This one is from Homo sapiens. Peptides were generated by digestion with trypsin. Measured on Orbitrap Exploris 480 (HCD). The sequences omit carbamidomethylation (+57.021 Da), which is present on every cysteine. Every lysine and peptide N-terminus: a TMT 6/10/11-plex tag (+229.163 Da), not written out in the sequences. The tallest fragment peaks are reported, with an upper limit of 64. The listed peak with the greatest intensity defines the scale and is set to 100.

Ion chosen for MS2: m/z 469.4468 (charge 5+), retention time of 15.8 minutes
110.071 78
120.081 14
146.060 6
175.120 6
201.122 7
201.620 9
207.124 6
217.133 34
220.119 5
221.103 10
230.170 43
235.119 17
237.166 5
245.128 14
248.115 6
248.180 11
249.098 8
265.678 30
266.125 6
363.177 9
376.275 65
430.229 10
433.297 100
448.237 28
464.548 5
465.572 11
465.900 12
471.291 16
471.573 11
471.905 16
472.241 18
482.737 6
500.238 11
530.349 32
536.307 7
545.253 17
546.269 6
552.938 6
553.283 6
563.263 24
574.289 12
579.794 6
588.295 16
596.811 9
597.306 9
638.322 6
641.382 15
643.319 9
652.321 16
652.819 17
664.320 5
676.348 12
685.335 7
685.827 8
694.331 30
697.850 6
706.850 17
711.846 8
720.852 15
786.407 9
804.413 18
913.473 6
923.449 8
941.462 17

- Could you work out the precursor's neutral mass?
  M = (m/z − 1.00728) × 5 = 2342.198 Da.

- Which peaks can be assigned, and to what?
  - y1+ +K, 376.28
- y2+ +G, 433.30
- y3+ +P, 530.35
- y3++, 265.68
- b1+ +W[+31.9898], 448.24
- b2+ +D, 563.26
- b3+ +L, 676.35
- b4+ +Q, 804.41
- b5+ +H, 941.46
- b7++ +PH, 588.30
- b8++ +Q, 652.32
- b9++ +H, 720.85
- y4-H2O+, 641.38
- b2-H2O+, 545.25
- b5-H2O+, 923.45
- b8-H2O++, 643.32
- b9-H2O++, 711.85
- a5+, 913.47
- internal HP-CO, 207.12
- internal PF-CO, 217.13
- internal HP, 235.12
- internal PF, 245.13
- internal QH, 266.13
- internal QHP, 363.18
- internal QHPH, 500.24
- immonium H, 110.07
- immonium F, 120.08
- intact tag, 230.17
- b8++ M+1, 652.82

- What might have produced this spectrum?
  1. W[+31.9898]DLQHPHQHPFEPGK: very likely, 90%

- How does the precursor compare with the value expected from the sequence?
  A theoretical m/z of 469.4465 puts the error at +0.6 ppm.

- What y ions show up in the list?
  y1, y2 and y3.

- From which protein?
  Putative macrophage stimulating 1-like protein (MST1L, Q2TV78), residues 185 to 199 (other genes whose proteins hold it: 1).

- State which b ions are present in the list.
  b1, b2, b3, b4, b5, b7, b8 and b9.